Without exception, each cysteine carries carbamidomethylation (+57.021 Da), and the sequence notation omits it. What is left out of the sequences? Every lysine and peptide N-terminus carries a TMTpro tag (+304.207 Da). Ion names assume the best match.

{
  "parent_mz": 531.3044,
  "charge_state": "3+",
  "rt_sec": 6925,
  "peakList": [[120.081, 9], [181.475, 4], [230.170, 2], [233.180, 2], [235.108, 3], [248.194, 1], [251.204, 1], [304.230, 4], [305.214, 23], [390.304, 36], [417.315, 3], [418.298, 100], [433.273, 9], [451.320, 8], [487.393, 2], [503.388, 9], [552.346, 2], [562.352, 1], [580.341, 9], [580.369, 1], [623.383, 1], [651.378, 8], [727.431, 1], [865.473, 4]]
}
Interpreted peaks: 451.320 y_1, 580.369 y_2, 727.431 y_3, 433.273 b_1, 580.341 b_2, 651.378 b_3, 865.473 b_5, 562.352 y_2-H2O, 552.346 a_2, 623.383 a_3, 120.081 immonium F, 305.214 tag ion
Peptide call: QFAVDFEK
Match probability: 0.99
Other contenders: none close
Mods: only the fixed ones
Calculated monoisotopic mass: 1590.8903 Da
Explained intensity: 31%
Cleavages seen: 6 of 7
Specificity: one end was not made by the enzyme
Order taken from the database: V4-D5

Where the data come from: The study covers Homo sapiens and Mus musculus. Sample conditions: run type: fraction series; material: hippocampus; tmt channels: wild type and Crbn knockout mice (4 each); fraction: 10. The protease used was trypsin. MS/MS on Orbitrap Eclipse, fragmentation by HCD.